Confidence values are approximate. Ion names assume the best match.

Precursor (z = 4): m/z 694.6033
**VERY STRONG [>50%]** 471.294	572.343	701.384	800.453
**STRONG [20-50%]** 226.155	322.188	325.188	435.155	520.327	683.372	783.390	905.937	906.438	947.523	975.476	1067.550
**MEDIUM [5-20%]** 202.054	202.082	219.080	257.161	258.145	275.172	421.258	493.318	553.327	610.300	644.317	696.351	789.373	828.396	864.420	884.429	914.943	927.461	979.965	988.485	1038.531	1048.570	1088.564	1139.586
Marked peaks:
275.172 → y2 +QK
471.294 → y4 +PV
572.343 → y5 +T
701.384 → y6 +E
800.453 → y7 +V
947.523 → y8 +F
1048.570 → y9 +T
219.080 → b2 +AM(+15.99)
435.155 → b4 +DT
828.396 → b8
927.461 → b9 +V
864.420 → b16++
914.943 → b17++ +T
610.300 → b17+++
988.485 → b18++ +F
257.161 → y2-H2O
258.145 → y2-NH3
683.372 → y6-H2O
905.937 → b17-H2O++
906.438 → b17-NH3++
979.965 → b18-NH3++
226.155 → int(PK)
325.188 → int(PVQ)
493.318 → int(PKPAV)
Peptide: AM(+15.99)DTPKPAVSDEKNINTFVETPVQK (fairly high, 90%)
Mods: oxidation on M2
Molecular formula: C120H195N31O42S
Theoretical neutral mass: 2774.3797 Da
Error: +1.6 ppm
Cleavages seen: 11 of 24
Neutral mass: 2774.384 Da

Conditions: The sample comes from Homo sapiens. The sample: treatment: SP1 motif DNA; method: label-free; reduction/alkylation: TCEP and MMTS. Digestion was done with trypsin. The fragmentation method was HCD.